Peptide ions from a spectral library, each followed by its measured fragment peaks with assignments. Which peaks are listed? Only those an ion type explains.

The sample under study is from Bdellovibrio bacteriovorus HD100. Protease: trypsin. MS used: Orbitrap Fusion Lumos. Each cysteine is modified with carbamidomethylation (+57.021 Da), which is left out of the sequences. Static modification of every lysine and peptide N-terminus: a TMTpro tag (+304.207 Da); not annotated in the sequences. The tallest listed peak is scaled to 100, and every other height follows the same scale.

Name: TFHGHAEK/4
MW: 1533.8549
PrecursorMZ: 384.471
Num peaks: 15
110.0712 42 immonium H
305.2143 19 tag ion
365.2061 10 b4-H2O++
378.2686 29 a1
394.7338 11 y4++
433.7342 11 b5-H2O++
442.7373 14 b5++
451.3192 100 y1
491.7716 9 y6++
535.3163 10 b2-H2O
553.3290 12 b2
562.3535 10 y2-H2O
580.3641 17 y2
651.4018 12 y3
729.4008 15 b4-H2O
Estimated probability: 0.99

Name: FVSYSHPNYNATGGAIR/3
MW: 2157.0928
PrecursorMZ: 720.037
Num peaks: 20
110.0712 37 immonium H
212.1020 14 int(PN)
375.1654 7 int(PNY)
504.2689 14 b6-H2O++
551.3513 21 b2
567.2903 10 y11++
574.3309 20 y6
618.8199 6 b8++
638.3805 32 b3
645.3690 15 y7
759.4067 18 y8
801.4491 21 b4
870.4704 23 b5-H2O
888.4778 51 b5
922.4720 33 y9
1019.4916 8 y10-NH3
1025.5421 11 b6
1036.5188 27 y10
1116.5427 13 y11-NH3
1133.5688 100 y11
Estimated probability: 0.99

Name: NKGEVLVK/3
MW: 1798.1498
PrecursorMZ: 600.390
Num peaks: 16
305.2143 55 tag ion
419.2589 24 b1
451.3197 100 y1
519.3147 86 b4++
550.3875 59 y2
568.8489 75 b5++
594.7179 15 parent-NH3+++
625.3911 85 b6++
663.4714 50 y3
674.9248 51 b7++
690.9562 23 y7++
762.5394 24 y4
948.6035 20 y6
1037.6215 16 b4
1136.6918 18 b5
1249.7733 17 b6
Estimated probability: 0.99

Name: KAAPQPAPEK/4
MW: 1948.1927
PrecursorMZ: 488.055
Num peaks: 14
226.1181 5 int(PQ)
227.1026 1 int(PE)
305.2144 3 tag ion
339.2112 14 y3++
369.2626 2 b1++
404.7806 18 b2++
440.2990 100 b3++
451.3200 16 y1
552.8546 70 b5++
580.3630 9 y2
636.8973 2 b7++
676.4147 2 b8-H2O++
677.4150 40 y3
748.4500 2 y4
Estimated probability: 0.99